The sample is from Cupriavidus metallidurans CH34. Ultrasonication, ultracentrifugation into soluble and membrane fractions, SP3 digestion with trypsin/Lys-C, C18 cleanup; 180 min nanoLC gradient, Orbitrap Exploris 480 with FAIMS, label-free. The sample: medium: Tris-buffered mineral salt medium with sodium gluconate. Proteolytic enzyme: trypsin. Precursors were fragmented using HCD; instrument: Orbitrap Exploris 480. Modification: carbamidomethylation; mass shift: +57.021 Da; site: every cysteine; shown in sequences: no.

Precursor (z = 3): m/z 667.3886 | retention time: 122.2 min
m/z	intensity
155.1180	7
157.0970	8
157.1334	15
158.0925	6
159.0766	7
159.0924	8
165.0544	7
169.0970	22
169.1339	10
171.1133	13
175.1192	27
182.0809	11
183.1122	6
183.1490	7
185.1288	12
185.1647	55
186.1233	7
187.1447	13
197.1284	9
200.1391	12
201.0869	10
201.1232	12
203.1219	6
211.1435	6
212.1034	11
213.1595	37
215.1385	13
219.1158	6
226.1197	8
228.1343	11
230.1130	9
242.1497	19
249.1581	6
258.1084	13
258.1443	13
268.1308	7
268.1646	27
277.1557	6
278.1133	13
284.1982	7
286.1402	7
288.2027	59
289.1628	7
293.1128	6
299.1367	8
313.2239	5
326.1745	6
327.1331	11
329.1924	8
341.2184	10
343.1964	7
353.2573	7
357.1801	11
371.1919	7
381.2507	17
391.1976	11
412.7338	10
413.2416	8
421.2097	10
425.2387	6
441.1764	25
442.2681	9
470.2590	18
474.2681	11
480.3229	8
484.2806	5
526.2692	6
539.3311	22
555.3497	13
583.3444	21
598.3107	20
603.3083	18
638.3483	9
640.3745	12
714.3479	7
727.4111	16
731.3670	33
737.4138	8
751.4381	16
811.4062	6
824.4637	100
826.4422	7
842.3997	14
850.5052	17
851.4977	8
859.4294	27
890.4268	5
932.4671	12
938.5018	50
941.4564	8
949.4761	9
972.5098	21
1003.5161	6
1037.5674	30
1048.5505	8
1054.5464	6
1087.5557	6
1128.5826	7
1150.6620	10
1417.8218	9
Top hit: LVAEGLPAVIVNPSTPIGPR, 99%
Mods: none
Calculated mass: 1999.1466 Da
Bonds covered: 15 of 19
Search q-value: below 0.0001
Source protein: NAD-dependent epimerase/dehydratase (Rmet_4170, Q1LFN9)
Protein positions: 185-204
Precursor neutral mass: 1999.144 Da
Peak annotations: 158.0925 [y1-NH3] | 175.1192 [y1] | 185.1647 [a2] | 213.1595 [b2] | 258.1084 [int(AEG)] | 268.1308 [int(PST-H2O)] | 268.1646 [int(GLP)] | 284.1982 [b3] | 286.1402 [int(PST)] | 299.1367 [int(NPS)] | 329.1924 [y3] | 357.1801 [int(VAEG)] | 371.1919 [int(AEGL)] | 381.2507 [int(LPAV)] | 412.7338 [y8++] | 413.2416 [b4] | 442.2681 [a5] | 470.2590 [b5] | 539.3311 [y5] | 555.3497 [a6] | 583.3444 [b6] | 640.3745 [y6] | 727.4111 [y7] | 751.4381 [b8] | 824.4637 [y8] | 850.5052 [b9] | 938.5018 [y9] | 1037.5674 [y10] | 1150.6620 [y11] | 1417.8218 [y14]
Likely interfering peptide: LAGVEIYEGVLQQEADIR [z=3] - 185.1288 [b2] | 242.1497 [b3] | 288.2027 [y2] | 341.2184 [b4] | 474.2681 [y4] | 603.3083 [y5] | 731.3670 [y6] | 859.4294 [y7] | 972.5098 [y8]